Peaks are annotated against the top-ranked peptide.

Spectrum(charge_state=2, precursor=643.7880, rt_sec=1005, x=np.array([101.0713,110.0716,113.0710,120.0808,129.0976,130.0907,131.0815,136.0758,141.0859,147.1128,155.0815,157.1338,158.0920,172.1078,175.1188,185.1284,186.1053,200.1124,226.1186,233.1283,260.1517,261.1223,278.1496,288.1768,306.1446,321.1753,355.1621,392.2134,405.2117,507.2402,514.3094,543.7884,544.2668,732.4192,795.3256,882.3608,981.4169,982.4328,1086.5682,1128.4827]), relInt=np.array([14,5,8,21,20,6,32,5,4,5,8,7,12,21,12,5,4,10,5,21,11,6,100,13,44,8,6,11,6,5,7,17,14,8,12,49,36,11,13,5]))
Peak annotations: 120.0808 is imm F; 131.0815 is a1; 147.1128 is y1; 278.1496 is a2; 306.1446 is b2; 321.1753 is y3; 392.2134 is y4; 405.2117 is b3; 507.2402 is y5; 795.3256 is y8; 882.3608 is y9; 981.4169 is y10; 1128.4827 is y11
Proposed peptide: (cam)-TFVSGAC(cam)DASSK
Posterior probability: 0.70
Measured neutral mass: 1285.561 Da

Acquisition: Material from Homo sapiens was analysed. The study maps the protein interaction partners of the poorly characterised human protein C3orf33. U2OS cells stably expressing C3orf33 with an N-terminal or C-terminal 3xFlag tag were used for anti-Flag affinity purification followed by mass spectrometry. The sample: strain: U2OS; material: cells; genotype: stable expression of 3xFlag-tagged C3orf33; treatment: anti-Flag affinity purification; medium: DMEM high glucose with 10% FBS; extract: anti-Flag bead eluate (3xFlag peptide competition). Proteolytic enzyme: trypsin. Acquisition instrument: Q Exactive.